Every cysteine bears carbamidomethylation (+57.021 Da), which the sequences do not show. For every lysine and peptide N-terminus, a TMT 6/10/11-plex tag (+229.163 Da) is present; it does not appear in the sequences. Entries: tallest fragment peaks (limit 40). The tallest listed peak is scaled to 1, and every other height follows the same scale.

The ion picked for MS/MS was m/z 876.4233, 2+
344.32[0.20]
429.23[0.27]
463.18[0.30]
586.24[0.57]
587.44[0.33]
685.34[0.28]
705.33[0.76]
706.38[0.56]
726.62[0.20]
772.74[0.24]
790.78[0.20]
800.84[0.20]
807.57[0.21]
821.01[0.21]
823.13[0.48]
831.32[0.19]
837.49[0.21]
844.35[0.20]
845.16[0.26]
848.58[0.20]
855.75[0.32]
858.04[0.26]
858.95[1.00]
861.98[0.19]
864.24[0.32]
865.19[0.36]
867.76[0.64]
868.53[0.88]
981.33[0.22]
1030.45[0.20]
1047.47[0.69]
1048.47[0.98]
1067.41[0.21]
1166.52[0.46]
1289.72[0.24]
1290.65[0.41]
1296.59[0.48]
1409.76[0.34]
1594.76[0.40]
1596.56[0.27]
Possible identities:
1. NLEVSCDLESGGSR [0.90]
PTMs: only the fixed ones
Elemental formula: C67[13C]4H119N20[15N]O28S
Theoretical neutral mass: 1750.8359 Da
Cleavages seen: 4 of 13
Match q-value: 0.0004
Protein: Tankyrase 1 binding protein 1 (Tnks1bp1, D3ZF26)
Protein positions: 1297-1310
Taxon: Rattus norvegicus
Neutral mass: 1750.832 Da
Interpreted peaks: y5 = 463.18; y7 = 705.33; y10 = 1067.41; y11 = 1166.52; b3 = 586.24; b4 = 685.34; b7 = 1047.47; b9 = 1289.72; b7-NH3 = 1030.45; a2 = 429.23; b1 or y7-H2O^2 = 344.32; precursor-H2O^2 = 867.76

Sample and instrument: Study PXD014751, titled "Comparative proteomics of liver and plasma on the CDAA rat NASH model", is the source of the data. Taxon: Rattus norvegicus. Sample conditions: strain: Han Wistar (RjHan:WI); time: 12 weeks on diet; diet: CDAA and CSAA animals mixed in one TMT plex. For digestion, trypsin was used. The mass spectrometer used was Orbitrap Fusion Lumos, with CID as the fragmentation method. MS2 resolution: low (0.5 m/z tolerance).